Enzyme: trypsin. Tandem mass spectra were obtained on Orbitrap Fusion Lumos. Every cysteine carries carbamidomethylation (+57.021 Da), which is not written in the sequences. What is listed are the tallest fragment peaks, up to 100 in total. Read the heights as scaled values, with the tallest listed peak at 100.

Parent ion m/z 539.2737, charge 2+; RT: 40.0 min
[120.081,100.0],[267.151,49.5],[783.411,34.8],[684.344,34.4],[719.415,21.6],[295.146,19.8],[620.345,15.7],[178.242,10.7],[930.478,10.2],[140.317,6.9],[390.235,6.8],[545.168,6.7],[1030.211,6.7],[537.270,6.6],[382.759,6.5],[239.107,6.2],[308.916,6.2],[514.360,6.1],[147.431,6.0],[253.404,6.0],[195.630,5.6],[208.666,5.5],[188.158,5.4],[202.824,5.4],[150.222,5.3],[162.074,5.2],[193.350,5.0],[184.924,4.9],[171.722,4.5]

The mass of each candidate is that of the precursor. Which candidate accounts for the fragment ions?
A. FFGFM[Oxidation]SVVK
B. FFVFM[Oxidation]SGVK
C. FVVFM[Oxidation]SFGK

Choice B, FFVFM[Oxidation]SGVK. Matching b and y ions: 3 for A, 6 for B and 1 for C.

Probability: 0.99
What each peak is: 390.235 y4, 537.270 y5, 684.344 y6, 783.411 y7, 930.478 y8, 295.146 b2, 620.345 y6-CH4SO, 719.415 y7-CH4SO, 267.151 a2, 120.081 F immonium